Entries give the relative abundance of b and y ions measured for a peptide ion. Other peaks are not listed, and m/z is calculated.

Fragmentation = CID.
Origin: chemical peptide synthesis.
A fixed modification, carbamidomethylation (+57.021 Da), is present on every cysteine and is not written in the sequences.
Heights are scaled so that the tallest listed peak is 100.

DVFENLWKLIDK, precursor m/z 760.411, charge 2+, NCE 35
215.103	1	b2
262.140	17	y2
362.171	4	b3
375.224	13	y3
458.287	1	y7^2
488.308	20	y4
491.214	4	b4
515.308	8	y8^2
516.761	3	b8^2
573.303	2	b9^2
579.830	8	y9^2
605.257	6	b5
616.403	25	y5
653.364	100	y10^2
687.359	5	b11^2
702.898	45	y11^2
718.341	28	b6
802.482	34	y6
904.420	12	b7
915.566	16	y7
1029.609	32	y8
1032.515	5	b8
1145.599	19	b9
1158.652	20	y9
1258.683	29	b10
1305.720	11	y10
1373.710	24	b11

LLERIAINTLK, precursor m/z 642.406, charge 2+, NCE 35
227.175	6	b2
260.197	14	y2
313.205	1	b5^2
330.208	1	y6^2
356.218	2	b3
361.245	13	y3
462.287	6	b8^2
464.801	34	y8^2
475.287	26	y4
512.319	40	b4
512.811	40	b9^2
529.322	8	y9^2
569.353	5	b10^2
585.864	12	y10^2
588.372	20	y5
625.403	47	b5
659.409	14	y6
696.440	46	b6
772.493	15	y7
809.524	86	b7
923.567	50	b8
928.594	6	y8
1024.615	82	b9
1057.636	8	y9
1137.699	100	b10
1170.720	1	y10

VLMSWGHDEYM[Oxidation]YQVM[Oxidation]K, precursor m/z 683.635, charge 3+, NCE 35
197.112	1	y3^2
213.160	3	b2
261.141	1	y4^2
294.148	1	y2
342.673	1	y5^2
344.200	1	b3
393.217	2	y3
406.200	1	b7^2
416.191	1	y6^2
431.232	1	b4
463.713	1	b8^2
497.722	1	y7^2
521.275	2	y4
528.234	1	b9^2
562.244	1	y8^2
609.766	2	b10^2
617.312	2	b5
619.757	2	y9^2
674.333	10	b6
716.797	7	y11^2
764.815	1	b12^2
809.837	9	y12^2
811.392	1	b7
828.845	3	b13^2
831.374	2	y6
853.353	23	y13^2
878.379	4	b14^2
918.873	100	y14^2
926.419	1	b8
951.897	7	b15^2
975.415	6	y15^2
994.437	1	y7
1055.462	1	b9
1123.480	1	y8
1218.525	1	b10
1238.507	1	y9
1365.560	1	b11
1528.624	1	b12

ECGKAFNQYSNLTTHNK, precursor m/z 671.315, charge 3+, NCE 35
238.102	2	b4^2
250.135	1	y4^2
261.156	14	y2
273.621	4	b5^2
290.081	7	b2
347.102	3	b3
347.155	3	b6^2
357.201	8	y6^2
398.215	13	y3
404.176	16	b7^2
414.222	11	y7^2
457.738	38	y8^2
468.206	11	b8^2
475.197	9	b4
499.262	34	y4
539.270	27	y9^2
546.234	6	b5
549.737	10	b9^2
593.253	21	b10^2
600.310	100	y5
603.299	15	y10^2
650.275	95	b11^2
693.302	6	b6
706.817	12	b12^2
713.394	29	y6
733.855	27	y12^2
757.341	13	b13^2
769.373	59	y13^2
807.345	9	b7
827.437	49	y7
833.421	26	y14^2
861.932	68	y15^2
914.469	84	y8
935.404	8	b8
1077.532	23	y9
1098.467	5	b9
1185.499	2	b10
1412.626	1	b12

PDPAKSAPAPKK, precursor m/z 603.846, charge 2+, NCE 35
213.087	3	b2
275.208	1	y2
298.656	1	b6^2
310.140	1	b3
372.261	5	y3
381.177	2	b4
413.761	2	y8^2
418.219	1	b9^2
443.298	1	y4
449.279	1	y9^2
466.745	1	b10^2
497.806	100	y10^2
509.272	3	b5
530.793	4	b11^2
540.350	11	y5
555.319	4	y11^2
596.304	1	b6
611.388	2	y6
667.341	3	b7
698.420	12	y7
764.394	1	b8
826.515	4	y8
835.431	6	b9
897.552	1	y9
932.484	1	b10
994.604	7	y10
1060.579	1	b11
1109.631	1	y11

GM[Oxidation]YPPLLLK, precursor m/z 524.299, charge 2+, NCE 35
205.064	28	b2
260.197	5	y2
368.127	49	b3
373.281	10	y3
422.271	8	y7^2
465.180	2	b4
495.788	23	y8^2
583.418	8	y5
675.317	10	b6
680.471	100	y6
788.401	8	b7
843.534	97	y7
901.485	8	b8